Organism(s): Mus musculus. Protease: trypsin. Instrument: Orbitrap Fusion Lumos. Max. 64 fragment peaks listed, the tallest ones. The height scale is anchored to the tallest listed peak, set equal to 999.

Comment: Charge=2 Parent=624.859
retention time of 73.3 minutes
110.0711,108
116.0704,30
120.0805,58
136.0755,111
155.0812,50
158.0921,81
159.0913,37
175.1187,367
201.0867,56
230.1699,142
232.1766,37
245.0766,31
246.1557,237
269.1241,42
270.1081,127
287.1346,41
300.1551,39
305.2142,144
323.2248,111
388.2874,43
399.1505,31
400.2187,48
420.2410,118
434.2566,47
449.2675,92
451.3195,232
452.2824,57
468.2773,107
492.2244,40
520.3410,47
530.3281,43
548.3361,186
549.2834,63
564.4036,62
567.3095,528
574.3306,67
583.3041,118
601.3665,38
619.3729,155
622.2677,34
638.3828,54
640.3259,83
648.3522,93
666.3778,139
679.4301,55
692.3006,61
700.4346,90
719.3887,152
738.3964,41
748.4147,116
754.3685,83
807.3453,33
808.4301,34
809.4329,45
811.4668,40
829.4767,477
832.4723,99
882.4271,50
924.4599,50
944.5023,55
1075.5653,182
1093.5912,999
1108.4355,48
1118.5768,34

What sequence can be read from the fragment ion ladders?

For precursor m/z 624.859 and charge 2+: neutral mass 1247.703 Da.

y ladder, read from the C-terminal end, beginning with water plus a proton (19.018):
y1 175.1187: +156.1009 = R
y 530.3281: +355.2094 = an unread stretch
y 601.3665: +71.0384 = A
y 700.4346: +99.0681 = V
y 829.4767: +129.0421 = E
Subtracting the last y ion from MH+: 419.23 = tentatively D, after taking off the terminal +304.21

Here is the b series, read from the N-terminus and starting from a proton (1.007):
b1 420.2410: +419.2337 = tentatively D, after taking off the terminal +304.21
b2 549.2834: +129.0424 = E
b3 648.3522: +99.0688 = V
b4 719.3887: +71.0365 = A
b5 832.4723: +113.0836 = L/I
Subtracting water and the last b ion from MH+: 398.23 = an unread stretch

b 832.4723 plus y 175.1187 differs from the neutral mass plus two protons by 242.13 = tentatively E + L/I, order unknown

Together the steps give (419.2337 Da)EVAL(242.13 Da)R, with each open stretch written as its mass. L = Leu or Ile.

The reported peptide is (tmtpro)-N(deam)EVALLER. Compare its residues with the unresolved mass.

(tmtpro)-N(deam) accounts for the 419.2337 gap (calc. 419.234).
LE accounts for the 242.13 gap (calc. 242.127).
Peptide mass: 1247.705 Da (calculated).

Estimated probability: 99%
Marked peaks: 829.4767 (y7); 175.1187 (y1); 719.3887 (b4); 305.2142 (intact tag); 420.2410 (b1); 832.4723 (b5); 648.3522 (b3); 700.4346 (y6); 158.0921 (y1-17); 549.2834 (b2); 400.2187 (y3-17); 530.3281 (y4); 287.1346 (y2-17); 811.4668 (y7-18); 300.1551 (internal-EVA); 601.3665 (y5)